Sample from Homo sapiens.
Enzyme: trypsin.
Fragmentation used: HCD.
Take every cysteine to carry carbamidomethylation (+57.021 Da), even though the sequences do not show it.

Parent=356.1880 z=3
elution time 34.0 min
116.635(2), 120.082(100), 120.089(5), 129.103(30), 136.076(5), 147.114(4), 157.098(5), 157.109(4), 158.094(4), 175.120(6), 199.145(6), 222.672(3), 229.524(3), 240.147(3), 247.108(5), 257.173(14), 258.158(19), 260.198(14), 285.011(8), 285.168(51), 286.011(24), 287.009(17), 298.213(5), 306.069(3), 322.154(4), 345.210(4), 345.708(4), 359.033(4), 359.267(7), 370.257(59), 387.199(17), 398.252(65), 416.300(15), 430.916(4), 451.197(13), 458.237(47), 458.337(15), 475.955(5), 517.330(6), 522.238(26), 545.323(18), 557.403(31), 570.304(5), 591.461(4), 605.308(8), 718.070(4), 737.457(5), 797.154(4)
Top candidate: RQLFAEM[Oxidation]R (0.99)
Theoretical neutral mass: 1065.5389 Da | Mass error: +3.0 ppm | Explained intensity: 64% | Cleavages seen: 6 of 7 | Protein match: Dystrobrevin alpha (DTNA, Q9Y4J8) | Location: 16-23 | Taxon: Homo sapiens | Observed mass: 1065.542 Da | Stretches of unproven order: R1-Q2
Fragment annotation: y1 (175.120) | y2 (322.154) | y3 (451.197) | y4 (522.238) | b2 (285.168) | b3 (398.252) | b4 (545.323) | y1-H2O (157.109) | y1-NH3 (158.094) | y2-CH4SO (258.158) | y3-CH4SO (387.199) | y4-CH4SO (458.237) | y5-CH4SO (605.308) | a2 (257.173) | a3 (370.257) | a4 (517.330) | Imm-F (120.082)